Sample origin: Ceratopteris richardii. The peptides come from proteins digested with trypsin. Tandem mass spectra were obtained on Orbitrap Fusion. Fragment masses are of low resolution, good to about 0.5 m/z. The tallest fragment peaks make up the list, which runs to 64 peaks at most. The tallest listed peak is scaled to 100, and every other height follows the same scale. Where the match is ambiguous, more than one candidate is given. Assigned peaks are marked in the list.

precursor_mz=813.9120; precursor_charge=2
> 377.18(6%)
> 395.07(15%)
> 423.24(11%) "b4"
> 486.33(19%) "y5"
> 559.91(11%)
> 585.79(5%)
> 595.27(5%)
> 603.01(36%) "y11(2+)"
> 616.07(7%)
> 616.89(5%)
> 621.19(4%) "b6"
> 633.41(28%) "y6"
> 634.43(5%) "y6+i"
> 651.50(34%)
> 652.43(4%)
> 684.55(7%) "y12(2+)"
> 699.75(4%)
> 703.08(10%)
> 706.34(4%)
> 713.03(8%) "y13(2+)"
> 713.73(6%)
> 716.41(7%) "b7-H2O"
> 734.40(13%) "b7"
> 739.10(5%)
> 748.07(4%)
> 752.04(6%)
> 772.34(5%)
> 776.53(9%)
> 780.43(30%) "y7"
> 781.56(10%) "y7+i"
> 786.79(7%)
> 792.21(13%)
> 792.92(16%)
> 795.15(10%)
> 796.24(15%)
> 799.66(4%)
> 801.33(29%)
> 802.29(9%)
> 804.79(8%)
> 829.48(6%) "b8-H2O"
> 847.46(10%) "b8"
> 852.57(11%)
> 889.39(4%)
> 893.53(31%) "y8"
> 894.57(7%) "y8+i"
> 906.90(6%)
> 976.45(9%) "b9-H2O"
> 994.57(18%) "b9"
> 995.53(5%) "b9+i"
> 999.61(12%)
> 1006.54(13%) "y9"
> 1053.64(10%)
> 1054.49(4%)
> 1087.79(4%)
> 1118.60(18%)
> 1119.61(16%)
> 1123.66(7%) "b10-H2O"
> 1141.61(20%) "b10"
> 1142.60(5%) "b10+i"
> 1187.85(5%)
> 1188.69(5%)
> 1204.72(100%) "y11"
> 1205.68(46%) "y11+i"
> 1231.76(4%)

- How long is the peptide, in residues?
  It has 15 residues.

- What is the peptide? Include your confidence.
  SDGYPTLLFFPAGNK
How sure: confident, 99%